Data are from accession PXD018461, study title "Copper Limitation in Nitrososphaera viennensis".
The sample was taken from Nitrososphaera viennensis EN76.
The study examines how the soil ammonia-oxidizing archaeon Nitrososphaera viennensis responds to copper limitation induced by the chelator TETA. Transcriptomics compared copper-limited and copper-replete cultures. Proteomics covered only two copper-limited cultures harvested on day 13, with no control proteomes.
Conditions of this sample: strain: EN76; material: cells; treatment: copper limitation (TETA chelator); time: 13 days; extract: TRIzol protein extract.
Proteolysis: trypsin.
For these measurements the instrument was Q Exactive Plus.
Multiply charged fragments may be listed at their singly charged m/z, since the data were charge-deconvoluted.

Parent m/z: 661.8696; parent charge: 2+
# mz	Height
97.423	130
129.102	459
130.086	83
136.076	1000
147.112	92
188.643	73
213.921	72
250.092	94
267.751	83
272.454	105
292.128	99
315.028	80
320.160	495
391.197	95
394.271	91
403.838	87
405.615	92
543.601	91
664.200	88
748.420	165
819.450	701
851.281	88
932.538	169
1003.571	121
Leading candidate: VGYAIASADSIKK (prob. 0.90)
Modifications: none
Formula: C59H99N15O19
Monoisotopic mass: 1321.7242 Da
Matched intensity: 75%
Bonds covered: 5 of 12
From protein: Aminotransferase (aspC, A0A060HHE7)
Residues: 325-337
Species: Nitrososphaera viennensis
Peaks accounted for: 129.102 [a2] | 130.086 [y1-NH3] | 136.076 [imm. Y] | 147.112 [y1] | 292.128 [internal GYA] | 320.160 [b3] | 391.197 [b4] | 748.420 [y7] | 819.450 [y8] | 932.538 [y9] | 1003.571 [y10]